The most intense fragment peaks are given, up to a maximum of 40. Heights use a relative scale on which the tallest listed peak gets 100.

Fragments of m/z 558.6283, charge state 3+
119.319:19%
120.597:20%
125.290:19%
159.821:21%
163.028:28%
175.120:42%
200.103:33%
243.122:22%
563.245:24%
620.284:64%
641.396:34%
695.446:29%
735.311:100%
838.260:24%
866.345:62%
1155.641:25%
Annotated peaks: 735.311 [y6]; 620.284 [y5]; 866.345 [y7]; 175.120 [y1]; 200.103 [int. AQ]; 695.446 [b7]
Putative peptide: VVAQLLALMDGMQER, probability 90%
Modified residues: none
Calculated monoisotopic mass: 1672.8640 Da
Error: -0.6 ppm
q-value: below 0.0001
Protein: AAA family ATPase, CDC48 subfamily (cdc48-1, A0A060HGR4)
Location: 307-321
Organism: Nitrososphaera viennensis
Observed mass: 1672.863 Da

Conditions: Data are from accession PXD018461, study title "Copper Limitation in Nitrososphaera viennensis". Source species: Nitrososphaera viennensis EN76. Sample details: strain: EN76; material: cells; treatment: copper limitation (TETA chelator); time: 13 days; extract: TRIzol protein extract. The protease here was trypsin. The experiment used Q Exactive Plus as its mass spectrometer. These are deconvoluted peaks, so an ion of higher charge, the precursor included, can appear at its 1+ m/z.